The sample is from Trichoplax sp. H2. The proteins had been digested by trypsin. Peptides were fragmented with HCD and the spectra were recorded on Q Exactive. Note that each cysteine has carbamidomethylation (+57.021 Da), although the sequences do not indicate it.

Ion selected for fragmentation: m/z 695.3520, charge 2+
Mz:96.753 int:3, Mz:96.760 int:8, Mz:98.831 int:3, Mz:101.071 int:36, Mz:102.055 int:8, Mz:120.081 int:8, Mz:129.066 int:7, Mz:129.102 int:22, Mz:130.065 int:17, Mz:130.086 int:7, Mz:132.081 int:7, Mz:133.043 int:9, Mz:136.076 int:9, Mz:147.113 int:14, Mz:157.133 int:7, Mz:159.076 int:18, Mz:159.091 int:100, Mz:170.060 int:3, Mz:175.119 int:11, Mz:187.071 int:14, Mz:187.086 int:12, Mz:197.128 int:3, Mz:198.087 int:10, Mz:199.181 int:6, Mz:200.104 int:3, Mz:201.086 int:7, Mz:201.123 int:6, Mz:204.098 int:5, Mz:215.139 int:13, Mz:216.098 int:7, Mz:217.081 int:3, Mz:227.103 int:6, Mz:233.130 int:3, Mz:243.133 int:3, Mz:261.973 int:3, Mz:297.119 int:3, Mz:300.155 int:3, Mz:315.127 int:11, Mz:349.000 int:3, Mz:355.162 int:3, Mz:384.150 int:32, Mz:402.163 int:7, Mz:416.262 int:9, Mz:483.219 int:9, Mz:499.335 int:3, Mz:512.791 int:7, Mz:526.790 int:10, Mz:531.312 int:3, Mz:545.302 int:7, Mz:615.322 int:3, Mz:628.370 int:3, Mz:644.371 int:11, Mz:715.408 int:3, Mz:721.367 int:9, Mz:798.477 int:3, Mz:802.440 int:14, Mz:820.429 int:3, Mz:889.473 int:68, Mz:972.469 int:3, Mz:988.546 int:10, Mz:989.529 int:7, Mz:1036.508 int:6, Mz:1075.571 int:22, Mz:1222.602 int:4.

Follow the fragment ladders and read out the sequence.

For the precursor at m/z 695.3520 in charge state 2+, the neutral mass is 1388.689 Da.

y-ion series, C-terminus onward, starting at 19.018 (water plus a proton):
y1 175.119: +156.101 = R
y(n) 416.262: +241.143 = tentatively L/I + Q, order unknown
y(n) 545.302: +129.040 = E
y(n) 644.371: +99.069 = V
y(n) 715.408: +71.037 = A
y(n) 802.440: +87.032 = S
y(n) 889.473: +87.033 = S
y(n) 988.546: +99.073 = V
y(n) 1075.571: +87.025 = S
What remains between the final y ion and the whole peptide (MH+)? 314.13 = tentatively Q + W, order unknown

In the b series, reading runs from the N-terminus and begins at a proton (1.007):
b(n) 187.071: +186.064 = tentatively W, or A + D, or E + G, order unknown
b(n) 315.127: +128.056 = Q
b(n) 402.163: +87.036 = S

These singly charged ions give only part of the sequence: <186.064>QSVSSAVE<241.143>R.

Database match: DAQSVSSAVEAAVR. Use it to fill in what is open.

The gap of 186.064 is DA, calculated 186.064.
The gap of 241.143 is AAV, calculated 241.143.
Its calculated mass is 1388.690 Da, and the precursor gives 1388.689.

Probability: 99%
Annotated peaks: {"Imm-Q": 101.071, "Imm-E": 102.055, "a2": 159.076, "y1": 175.119, "b2": 187.071, "b3-H2O": 297.119, "internal-AVE": 300.155, "b3": 315.127, "b4-H2O": 384.150, "b4": 402.163, "y4": 416.262, "b5-H2O": 483.219, "y5": 545.302, "y6": 644.371, "y7": 715.408, "y8": 802.440, "y9": 889.473, "y10": 988.546, "y11": 1075.571}